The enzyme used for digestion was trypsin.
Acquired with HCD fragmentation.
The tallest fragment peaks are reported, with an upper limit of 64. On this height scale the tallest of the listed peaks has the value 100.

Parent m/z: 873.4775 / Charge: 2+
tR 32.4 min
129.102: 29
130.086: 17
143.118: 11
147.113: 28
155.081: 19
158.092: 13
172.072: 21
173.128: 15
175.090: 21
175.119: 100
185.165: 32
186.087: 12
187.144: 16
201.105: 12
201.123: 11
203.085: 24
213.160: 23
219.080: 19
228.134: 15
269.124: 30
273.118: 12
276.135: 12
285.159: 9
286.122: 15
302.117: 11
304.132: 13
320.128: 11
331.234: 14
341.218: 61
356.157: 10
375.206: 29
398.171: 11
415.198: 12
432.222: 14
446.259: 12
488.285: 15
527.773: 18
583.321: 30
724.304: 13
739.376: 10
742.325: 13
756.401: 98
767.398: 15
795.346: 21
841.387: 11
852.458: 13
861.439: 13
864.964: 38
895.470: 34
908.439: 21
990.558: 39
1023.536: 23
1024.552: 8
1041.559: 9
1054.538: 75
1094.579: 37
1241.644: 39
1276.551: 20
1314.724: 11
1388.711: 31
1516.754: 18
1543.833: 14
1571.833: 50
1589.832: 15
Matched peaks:
175.119	y1 +R
432.222	y3 +QE
756.401	y6 +PQV
767.398	y12++
213.160	b2 +IV
341.218	b3 +Q
488.285	b4 +F
990.558	b8
1314.724	b11 +PQV
1571.833	b13 +QE
158.092	y1-NH3
415.198	y3-NH3
739.376	y6-NH3
895.470	y7-NH3
1023.536	y8-NH3
1094.579	y9-NH3
1241.644	y10-NH3
1388.711	y11-NH3
1516.754	y12-NH3
185.165	a2
1543.833	a13
864.964	parent-NH3++
228.134	internal VQ
276.135	internal QF
Peptide candidates:
1. IVQFFAQRPQVQER - 90%
Chemical formula: C79H124N24O21 | Cleavages seen: 6 of 13 | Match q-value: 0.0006 | Residues the ladder does not order: I1-V2, F5-R8, P9-V11, Q12-E13